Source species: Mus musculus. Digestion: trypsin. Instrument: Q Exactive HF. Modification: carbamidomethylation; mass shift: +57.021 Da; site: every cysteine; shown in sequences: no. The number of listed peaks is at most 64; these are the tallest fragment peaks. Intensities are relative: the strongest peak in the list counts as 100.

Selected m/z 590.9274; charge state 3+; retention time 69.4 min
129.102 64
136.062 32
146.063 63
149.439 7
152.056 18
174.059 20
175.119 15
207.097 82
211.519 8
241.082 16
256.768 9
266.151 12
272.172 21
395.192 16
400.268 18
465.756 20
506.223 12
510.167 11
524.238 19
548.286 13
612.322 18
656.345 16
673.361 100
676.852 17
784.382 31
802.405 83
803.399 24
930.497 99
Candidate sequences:
#1 [Acetyl]-MEEES[Phospho]IKEGSEKPR, 99%
Modifications: acetylation on the N-terminus and phosphorylation on S5; Theoretical neutral mass: 1769.7543 Da; Precursor error: +3.4 ppm; Matched intensity: 53%; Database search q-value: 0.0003; From protein: Pleckstrin homology domain-containing family O member 2 (Plekho2, Q8K124); Protein positions: 1-14; Organism: Mus musculus; Measured neutral mass: 1769.760 Da
Fragment annotation: a1 146.063; b1 174.059; y1 175.119; y2 272.172; y3 400.268; y8++ 465.756; y6-NH3 656.345; y6 673.361; y7 802.405; y8 930.497